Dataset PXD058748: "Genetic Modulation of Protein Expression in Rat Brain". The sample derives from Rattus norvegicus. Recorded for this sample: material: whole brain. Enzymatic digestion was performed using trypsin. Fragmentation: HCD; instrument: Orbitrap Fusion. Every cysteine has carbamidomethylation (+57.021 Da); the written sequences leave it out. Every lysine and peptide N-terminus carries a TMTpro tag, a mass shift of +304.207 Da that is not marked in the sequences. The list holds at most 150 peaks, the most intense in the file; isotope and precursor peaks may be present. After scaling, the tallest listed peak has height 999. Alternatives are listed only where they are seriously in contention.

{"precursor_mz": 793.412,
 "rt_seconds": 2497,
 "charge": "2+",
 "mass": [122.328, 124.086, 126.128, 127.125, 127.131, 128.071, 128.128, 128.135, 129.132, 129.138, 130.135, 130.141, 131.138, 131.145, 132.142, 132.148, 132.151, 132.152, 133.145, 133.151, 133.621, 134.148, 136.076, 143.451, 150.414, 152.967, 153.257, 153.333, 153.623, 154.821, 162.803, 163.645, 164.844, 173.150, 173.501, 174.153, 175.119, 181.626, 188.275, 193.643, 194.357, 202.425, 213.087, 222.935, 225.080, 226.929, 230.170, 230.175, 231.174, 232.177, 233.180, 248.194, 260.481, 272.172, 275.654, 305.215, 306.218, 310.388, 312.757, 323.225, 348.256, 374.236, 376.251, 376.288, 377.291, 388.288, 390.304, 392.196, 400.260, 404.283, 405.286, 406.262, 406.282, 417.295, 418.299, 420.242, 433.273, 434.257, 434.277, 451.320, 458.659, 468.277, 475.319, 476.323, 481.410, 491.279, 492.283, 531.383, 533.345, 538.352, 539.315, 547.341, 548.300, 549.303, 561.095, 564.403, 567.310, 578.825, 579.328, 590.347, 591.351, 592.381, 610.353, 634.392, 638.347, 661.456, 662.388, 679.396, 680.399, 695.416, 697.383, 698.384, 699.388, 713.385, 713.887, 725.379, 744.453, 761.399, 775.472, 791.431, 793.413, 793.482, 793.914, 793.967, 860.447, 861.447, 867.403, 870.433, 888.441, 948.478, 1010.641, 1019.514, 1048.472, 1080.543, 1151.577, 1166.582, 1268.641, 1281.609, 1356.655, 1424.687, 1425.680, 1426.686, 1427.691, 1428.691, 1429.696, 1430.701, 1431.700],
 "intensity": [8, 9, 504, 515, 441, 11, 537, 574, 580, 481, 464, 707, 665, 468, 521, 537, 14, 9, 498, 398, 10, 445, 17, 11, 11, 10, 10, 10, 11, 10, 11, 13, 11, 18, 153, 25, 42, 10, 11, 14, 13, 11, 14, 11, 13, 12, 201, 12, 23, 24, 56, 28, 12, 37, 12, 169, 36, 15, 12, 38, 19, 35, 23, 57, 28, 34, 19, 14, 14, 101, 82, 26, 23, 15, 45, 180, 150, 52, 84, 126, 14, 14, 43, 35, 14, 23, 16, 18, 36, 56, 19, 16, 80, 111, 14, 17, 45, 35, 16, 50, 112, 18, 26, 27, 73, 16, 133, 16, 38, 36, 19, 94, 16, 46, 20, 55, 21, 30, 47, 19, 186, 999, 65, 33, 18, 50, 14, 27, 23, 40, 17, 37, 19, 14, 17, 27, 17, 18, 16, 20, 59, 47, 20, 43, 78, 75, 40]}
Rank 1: DFASYCSK
Chance of being right: 99%
Mods: only the fixed ones
Intensity explained: 70%
Bond coverage: 7 of 7
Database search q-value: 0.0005
Taxon: Rattus norvegicus
Measured neutral mass: 1584.809 Da
Explained peaks:
451.320: y1
538.352: y2
698.384: y3
861.447: y4
948.478: y5
1019.514: y6
1166.582: y7
420.242: b1
567.310: b2
638.347: b3
725.379: b4
888.441: b5
1048.472: b6
549.303: b2-H2O
870.433: b5-H2O
539.315: a2
610.353: a3
697.383: a4
860.447: a5
793.413: p^2
136.076: immonium Y
305.215: intact tag
126.128: reporter
127.125: reporter
127.131: reporter
128.128: reporter
128.135: reporter
129.132: reporter
129.138: reporter
130.135: reporter
130.141: reporter
131.138: reporter
131.145: reporter
132.142: reporter
132.148: reporter
132.151: reporter
132.152: reporter
133.145: reporter
133.151: reporter
134.148: reporter
306.218: intact tag M+1
699.388: y3 M+1
793.914: p^2 M+1